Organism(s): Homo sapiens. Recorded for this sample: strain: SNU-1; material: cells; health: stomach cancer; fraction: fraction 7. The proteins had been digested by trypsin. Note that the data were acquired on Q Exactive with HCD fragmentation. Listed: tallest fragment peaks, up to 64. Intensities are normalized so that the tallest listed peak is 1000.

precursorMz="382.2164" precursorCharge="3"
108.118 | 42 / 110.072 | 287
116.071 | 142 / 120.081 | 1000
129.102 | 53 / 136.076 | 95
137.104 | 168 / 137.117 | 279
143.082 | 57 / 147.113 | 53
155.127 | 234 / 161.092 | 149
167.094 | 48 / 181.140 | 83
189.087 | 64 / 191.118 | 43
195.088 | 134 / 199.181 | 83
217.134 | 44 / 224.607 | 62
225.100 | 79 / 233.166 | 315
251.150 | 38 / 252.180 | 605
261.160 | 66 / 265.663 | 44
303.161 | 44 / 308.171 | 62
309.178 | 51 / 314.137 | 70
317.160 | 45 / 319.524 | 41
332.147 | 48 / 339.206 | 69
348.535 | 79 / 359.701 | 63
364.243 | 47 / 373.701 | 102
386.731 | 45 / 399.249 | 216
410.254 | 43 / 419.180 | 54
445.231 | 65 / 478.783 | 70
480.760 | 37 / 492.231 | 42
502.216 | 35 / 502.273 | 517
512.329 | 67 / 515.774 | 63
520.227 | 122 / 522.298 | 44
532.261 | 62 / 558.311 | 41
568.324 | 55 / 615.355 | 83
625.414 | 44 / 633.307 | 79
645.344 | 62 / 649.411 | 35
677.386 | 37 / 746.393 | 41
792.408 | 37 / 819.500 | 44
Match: TSHGHLIFPK(+8) 99%
Mods: a heavy SILAC label on K10 | Molecular formula: C47[13C]6H81N13[15N]2O13 | Intensity explained: 66% | Bond coverage: 8 of 9 | Order not shown by the fragments: G4-H5
Explained peaks:
108.118 | 42 (unknown) / 110.072 | 287 (immonium H)
116.071 | 142 (unknown) / 120.081 | 1000 (immonium F)
129.102 | 53 (unknown) / 136.076 | 95 (unknown)
137.104 | 168 (unknown) / 137.117 | 279 (y1-H2O)
143.082 | 57 (unknown) / 147.113 | 53 (unknown)
155.127 | 234 (y1) / 161.092 | 149 (a2)
167.094 | 48 (int. HG-CO) / 181.140 | 83 (unknown)
189.087 | 64 (b2) / 191.118 | 43 (unknown)
195.088 | 134 (int. HG) / 199.181 | 83 (unknown)
217.134 | 44 (unknown) / 224.607 | 62 (unknown)
225.100 | 79 (int. SH) / 233.166 | 315 (int. IF-CO)
251.150 | 38 (int. HL) / 252.180 | 605 (y2)
261.160 | 66 (int. IF) / 265.663 | 44 (unknown)
303.161 | 44 (unknown) / 308.171 | 62 (int. GHL)
309.178 | 51 (unknown) / 314.137 | 70 (unknown)
317.160 | 45 (b6^2+) / 319.524 | 41 (y8^3+)
332.147 | 48 (int. HGH) / 339.206 | 69 (unknown)
348.535 | 79 (y9^3+) / 359.701 | 63 (unknown)
364.243 | 47 (unknown) / 373.701 | 102 (b7^2+)
386.731 | 45 (unknown) / 399.249 | 216 (y3)
410.254 | 43 (y7^2+) / 419.180 | 54 (int. SHGH)
445.231 | 65 (int. HGHL) / 478.783 | 70 (y8^2+)
480.760 | 37 (unknown) / 492.231 | 42 (a5)
502.216 | 35 (b5-H2O) / 502.273 | 517 (unknown)
512.329 | 67 (y4) / 515.774 | 63 (unknown)
520.227 | 122 (b5) / 522.298 | 44 (y9^2+)
532.261 | 62 (unknown) / 558.311 | 41 (unknown)
568.324 | 55 (unknown) / 615.355 | 83 (unknown)
625.414 | 44 (y5) / 633.307 | 79 (b6)
645.344 | 62 (unknown) / 649.411 | 35 (unknown)
677.386 | 37 (unknown) / 746.393 | 41 (b7)
792.408 | 37 (unknown) / 819.500 | 44 (y7)